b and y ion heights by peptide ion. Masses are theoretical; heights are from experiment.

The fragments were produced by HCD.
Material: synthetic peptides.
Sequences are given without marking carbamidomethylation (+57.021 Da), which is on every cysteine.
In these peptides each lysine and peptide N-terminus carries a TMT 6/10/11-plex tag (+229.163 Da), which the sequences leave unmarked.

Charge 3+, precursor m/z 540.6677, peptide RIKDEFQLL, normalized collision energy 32
132.1019,179 y1+
193.6393,15 b1++
245.1860,164 y2+
373.2445,15 y3+
428.8103,30 b3++
486.3238,627 b4++
550.8450,134 b5++
624.3793,164 b6++
649.3555,15 y5+
688.4086,1000 b7++
744.9506,194 b8++

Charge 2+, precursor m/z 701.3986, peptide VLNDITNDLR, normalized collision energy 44
175.1190,430 y1+
288.2030,1000 y2+
329.2386,440 b1+
403.2299,20 y3+
442.3227,120 b2+
517.2729,20 y4+
556.3656,100 b3+
618.3206,30 y5+
671.3926,530 b4+
731.4046,150 y6+
784.4766,50 b5+
846.4316,20 y7+
885.5243,20 b6+
960.4745,20 y8+
999.5672,20 b7+
1073.5586,40 y9+
1114.5941,30 b8+

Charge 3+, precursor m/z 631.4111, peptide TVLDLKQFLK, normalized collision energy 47
331.2179,600 b1+
376.2757,730 y1+
430.2863,430 b2+
489.3598,350 y2+
543.3704,220 b3+
561.3760,50 y5++
564.8733,170 b6++
617.9180,180 y6++
628.9026,170 b7++
636.4282,260 y3+
658.3973,1000 b4+
675.4315,50 y7++
764.4868,180 y4+
771.4814,160 b5+

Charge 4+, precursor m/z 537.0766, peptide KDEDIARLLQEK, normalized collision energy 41
294.2177,80 b1++
351.7312,390 b2++
376.2757,590 y1+
416.2525,90 b3++
429.5871,140 b7+++
473.7659,1000 b4++
505.3183,270 y2+
530.3080,270 b5++
543.8453,70 y7++
547.6627,40 b10+++
565.8265,200 b6++
600.3873,500 y8++
633.3769,340 y3+
643.8771,40 b7++
702.4550,30 b2+
722.4221,230 y10++
746.4610,190 y4+
756.9611,40 b9++
779.9355,80 y11++
820.9904,40 b10++
859.5450,140 y5+
885.5117,30 b11++
946.5246,50 b4+

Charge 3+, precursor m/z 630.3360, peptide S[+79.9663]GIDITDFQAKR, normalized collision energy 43
175.1190,670 y1+
266.6920,30 y2++
302.2106,40 y3++
366.2399,50 y4++
397.1686,230 b1+
439.7741,1000 y5++
454.1900,20 b2+
497.2876,40 y6++
532.3768,20 y2+
547.8114,50 y7++
567.2741,60 b3+
604.3535,280 y8++
661.8669,50 y9++
682.3010,180 b4+
718.4089,20 y10++
731.4725,20 y4+
746.9197,20 y11++
878.5410,80 y5+
993.5679,50 y6+
1011.4597,20 b7+
1094.6156,70 y7+
1207.6996,30 y8+
1322.7266,30 y9+

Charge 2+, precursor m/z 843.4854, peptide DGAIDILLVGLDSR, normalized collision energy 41
175.1190,180 y1+
262.1510,1000 y2+
345.1971,210 b1+
377.1779,30 y3+
402.2186,110 b2+
473.2557,240 b3+
547.2834,60 y5+
586.3398,90 b4+
646.3519,30 y6+
701.3668,520 b5+
759.4359,40 y7+
814.4508,190 b6+
872.5200,30 y8+
927.5349,110 b7+
985.6041,70 y9+
1040.6189,40 b8+
1100.6310,10 y10+
1341.7737,20 y13+

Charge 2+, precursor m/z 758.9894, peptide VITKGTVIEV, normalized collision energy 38
247.1288,20 y2+
329.2386,400 b1+
360.2129,10 y3+
442.3227,190 b2+
479.3285,100 b5++
529.8524,890 b6++
543.3704,130 b3+
579.3865,1000 b7++
635.9286,560 b8++
700.4499,500 b9++
957.6497,20 b5+
974.6083,50 y7+
1058.6974,30 b6+
1075.6560,80 y8+
1157.7659,20 b7+
1188.7401,90 y9+
1270.8499,10 b8+

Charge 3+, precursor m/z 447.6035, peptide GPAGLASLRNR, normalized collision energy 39
175.1190,230 y1+
279.6772,30 y4++
287.1917,230 b1+
289.1619,100 y2+
323.1932,40 y5++
358.7117,50 y6++
384.2444,20 b2+
415.2538,30 y7++
443.7645,50 y8++
445.2630,10 y3+
455.2816,150 b3+
479.2831,40 y9++
512.3030,1000 b4+
526.8243,80 b9++
527.8094,230 y10++
558.3470,10 y4+
583.8458,130 b10++
625.3871,250 b5+
645.3791,40 y5+
696.4242,50 b6+
716.4162,50 y6+
783.4562,30 b7+
886.5217,20 y8+
957.5588,10 y9+

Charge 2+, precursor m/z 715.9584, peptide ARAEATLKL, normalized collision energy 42
301.2073,704 b1+
457.3084,1000 b2+
489.3598,975 y2+
528.3455,259 b3+
565.8584,247 y8++
602.4438,420 y3+
650.4111,741 b8++
657.3881,988 b4+
703.4915,370 y4+
728.4252,222 b5+
774.5287,519 y5+
829.4730,284 b6+
903.5712,259 y6+
942.5570,506 b7+
974.6083,506 y7+

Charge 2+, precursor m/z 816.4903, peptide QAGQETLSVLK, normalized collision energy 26
358.2288,820 b1+
376.2757,1000 y1+
429.2659,480 b2+
486.2874,220 b3+
489.3598,630 y2+
588.4282,180 y3+
614.3459,310 b4+
675.4603,460 y4+
743.3885,540 b5+
788.5443,210 y5+
844.4362,280 b6+
889.5920,460 y6+
957.5203,320 b7+
1018.6346,270 y7+
1044.5522,280 b8+
1143.6207,380 b9+
1146.6931,160 y8+
1203.7146,410 y9+
1256.7048,470 b10+
1274.7517,710 y10+

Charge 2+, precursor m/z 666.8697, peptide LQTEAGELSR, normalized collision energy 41
175.1190,1000 y1+
262.1510,190 y2+
343.2543,730 b1+
375.2350,530 y3+
471.3128,560 b2+
504.2776,60 y4+
561.2991,160 y5+
572.3605,290 b3+
632.3362,680 y6+
701.4031,680 b4+
761.3788,170 y7+
772.4402,320 b5+
829.4617,590 b6+
862.4265,290 y8+
958.5043,680 b7+
990.4850,350 y9+
1071.5884,60 b8+

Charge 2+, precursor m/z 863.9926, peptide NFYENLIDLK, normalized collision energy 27
344.2131,170 b1+
376.2757,220 y1+
489.3598,1000 y2+
491.2816,190 b2+
604.3867,240 y3+
654.3448,120 b3+
717.4708,150 y4+
783.3875,180 b4+
830.5549,70 y5+
897.4304,130 b5+
944.5978,150 y6+
1010.5145,190 b6+
1073.6404,130 y7+
1123.5985,190 b7+
1236.7037,140 y8+
1238.6255,730 b8+
1351.7096,120 b9+
1383.7721,100 y9+

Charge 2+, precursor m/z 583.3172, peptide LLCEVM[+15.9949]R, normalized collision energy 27
175.1190,780 y1+
343.2543,730 b1+
421.2228,660 y3+
456.3383,370 b2+
616.3690,160 b3+
710.2960,170 y5+
745.4116,1000 b4+
823.3801,400 y6+
844.4800,620 b5+
991.5154,270 b6+